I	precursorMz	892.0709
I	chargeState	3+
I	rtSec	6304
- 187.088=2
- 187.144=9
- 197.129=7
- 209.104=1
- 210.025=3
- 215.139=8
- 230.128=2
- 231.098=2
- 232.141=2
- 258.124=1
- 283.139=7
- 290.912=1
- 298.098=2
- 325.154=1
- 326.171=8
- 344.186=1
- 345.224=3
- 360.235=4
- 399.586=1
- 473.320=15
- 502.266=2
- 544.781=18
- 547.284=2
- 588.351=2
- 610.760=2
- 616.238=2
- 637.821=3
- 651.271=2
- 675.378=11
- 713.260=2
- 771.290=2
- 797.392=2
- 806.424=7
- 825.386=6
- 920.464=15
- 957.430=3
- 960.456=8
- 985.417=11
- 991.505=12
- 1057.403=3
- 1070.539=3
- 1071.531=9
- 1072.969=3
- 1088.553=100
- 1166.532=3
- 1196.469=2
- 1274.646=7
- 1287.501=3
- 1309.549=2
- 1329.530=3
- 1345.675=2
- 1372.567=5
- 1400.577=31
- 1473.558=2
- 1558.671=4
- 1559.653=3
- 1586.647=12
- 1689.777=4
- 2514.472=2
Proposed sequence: ITEWSAHC[+57.0215]PSC[+57.0215]AWPANMSDIGRK, high
Modifications: carbamidomethylation on C8 and carbamidomethylation on C11 | Elemental formula: C114H172N34O35S3 | Calculated monoisotopic mass: 2673.1886 Da | Cleavages seen: 15 of 22 | Protein match: Treble clef zinc finger domain-containing protein (LtaPh_1803400, A0A640KEX0) | Observed mass: 2673.191 Da | Stretches of unproven order: I1-T2, S5-H7, P9-C11, G21-K23
Peaks accounted for: a2 = 187.144; b2-H2O = 197.129; int AH = 209.104; b2 = 215.139; int AW-CO = 230.128; int TE = 231.098; int AW = 258.124; int PAN = 283.139; int HC[+57.0215] = 298.098; b3-H2O = 326.171; b3 = 344.186; y3 = 360.235; y4 = 473.320; y10²⁺ = 544.781; y5 = 588.351; int PANMSD = 616.238; y11²⁺ = 637.821; y6 = 675.378; a7 = 797.392; y7 = 806.424; b7 = 825.386; y8 = 920.464; a8 = 957.430; b8 = 985.417; y9 = 991.505; y10-H2O = 1070.539; y10-NH3 = 1071.531; y19²⁺ = 1072.969; y10 = 1088.553; y11 = 1274.646; b11 = 1329.530; y12 = 1345.675; b12 = 1400.577; b13 = 1586.647; y15 = 1689.777

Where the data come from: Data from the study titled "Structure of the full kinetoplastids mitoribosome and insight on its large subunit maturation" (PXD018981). Organisms in this study: Leishmania tarentolae and Trypanosoma cruzi cruzi. The digestion used trypsin. The instrument was Q Exactive.